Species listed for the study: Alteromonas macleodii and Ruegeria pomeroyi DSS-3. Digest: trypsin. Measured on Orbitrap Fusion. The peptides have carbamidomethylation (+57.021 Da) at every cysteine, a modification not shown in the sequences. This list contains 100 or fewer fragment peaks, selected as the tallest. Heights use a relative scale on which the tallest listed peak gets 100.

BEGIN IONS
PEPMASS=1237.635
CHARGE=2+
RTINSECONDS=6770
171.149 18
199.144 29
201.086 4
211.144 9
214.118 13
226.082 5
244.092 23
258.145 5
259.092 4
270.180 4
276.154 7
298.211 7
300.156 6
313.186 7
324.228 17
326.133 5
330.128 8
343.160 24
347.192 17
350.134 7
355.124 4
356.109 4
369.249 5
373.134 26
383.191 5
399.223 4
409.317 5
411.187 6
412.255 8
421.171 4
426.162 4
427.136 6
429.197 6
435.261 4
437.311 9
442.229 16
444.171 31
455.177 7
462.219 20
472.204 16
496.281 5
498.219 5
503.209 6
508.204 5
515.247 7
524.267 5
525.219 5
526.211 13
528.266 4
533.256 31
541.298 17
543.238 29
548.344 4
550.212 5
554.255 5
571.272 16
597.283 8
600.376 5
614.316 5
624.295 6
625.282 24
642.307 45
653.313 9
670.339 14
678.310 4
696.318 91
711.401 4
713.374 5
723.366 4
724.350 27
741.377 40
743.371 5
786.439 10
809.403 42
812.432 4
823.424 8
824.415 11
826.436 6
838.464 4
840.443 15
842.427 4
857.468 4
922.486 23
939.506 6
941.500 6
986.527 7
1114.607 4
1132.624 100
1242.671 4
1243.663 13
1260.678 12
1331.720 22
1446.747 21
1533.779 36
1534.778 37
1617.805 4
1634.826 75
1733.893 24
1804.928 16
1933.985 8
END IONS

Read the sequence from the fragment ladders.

The 2+ precursor at m/z 1237.635 corresponds to a neutral mass of 2473.255 Da.

y ions: C-terminus first, starting mass water plus a proton (19.018):
y2 276.154: +257.136 = a gap, perhaps A + W, or E + K, or R + T
y3 347.192: +71.038 = A
y4 462.219: +115.027 = D
y5 533.256: +71.037 = A
y6 696.318: +163.062 = Y
y7 809.403: +113.085 = L/I
y8 922.486: +113.083 = L/I
y10 1132.624: +210.138 = a gap, perhaps L/I + P
y11 1260.678: +128.054 = Q
y12 1331.720: +71.042 = A
y13 1446.747: +115.027 = D
y14 1533.779: +87.032 = S
y15 1634.826: +101.047 = T
y16 1733.893: +99.067 = V
y17 1804.928: +71.035 = A
y18 1933.985: +129.057 = E
MH+ minus the last y ion: 540.28 = an open gap

Series: b; read from: N-terminus; start: a proton (1.007):
b2 199.144: +198.137 = tentatively V + V
b3 298.211: +99.067 = V
b4 412.255: +114.044 = N
b5 541.298: +129.043 = E
b6 670.339: +129.041 = E
b7 741.377: +71.038 = A
b8 840.443: +99.066 = V
b9 941.500: +101.057 = T

The steps fix (198.137 Da)VNEEAVTSDAQ(210.138 Da)LLYADA(257.136 Da), where a mass stands for residues that they leave open. L = Leu or Ile.

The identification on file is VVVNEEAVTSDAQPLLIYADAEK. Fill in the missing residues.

VV weighs 198.137, for the gap of 198.137.
PL weighs 210.137, for the gap of 210.138.
EK weighs 257.138, for the gap of 257.136.
The whole peptide comes to 2473.259 Da, against 2473.255 measured.

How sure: 99%
Fragment matches: 276.154 y_2, 347.192 y_3, 462.219 y_4, 533.256 y_5, 696.318 y_6, 809.403 y_7, 922.486 y_8, 1132.624 y_10, 1260.678 y_11, 1331.720 y_12, 1446.747 y_13, 1533.779 y_14, 1634.826 y_15, 1733.893 y_16, 1804.928 y_17, 1933.985 y_18, 199.144 b_2, 298.211 b_3, 412.255 b_4, 541.298 b_5, 670.339 b_6, 741.377 b_7, 840.443 b_8, 941.500 b_9, 258.145 y_2-H2O, 515.247 y_5-H2O, 678.310 y_6-H2O, 1114.607 y_10-H2O, 1242.671 y_11-H2O, 1243.663 y_11-NH3, 1617.805 y_15-NH3, 524.267 b_5-NH3, 653.313 b_6-NH3, 723.366 b_7-H2O, 724.350 b_7-NH3, 823.424 b_8-NH3, 1534.778 b_15-H2O, 171.149 a_2, 201.086 int(EA), 211.144 int(PL), 214.118 int(VN), 226.082 int(NE-H2O), 244.092 int(NE), 259.092 int(EE), 300.156 int(EAV), 313.186 int(VVN), 324.228 int(PLL), 330.128 int(EEA), 343.160 int(VNE), 350.134 int(YAD), 355.124 int(NEE-H2O), 373.134 int(NEE), 421.171 int(YADA), 429.197 int(EEAV), 437.311 int(PLLI), 442.229 int(VVNE), 444.171 int(NEEA), 472.204 int(VNEE), 600.376 int(PLLIY)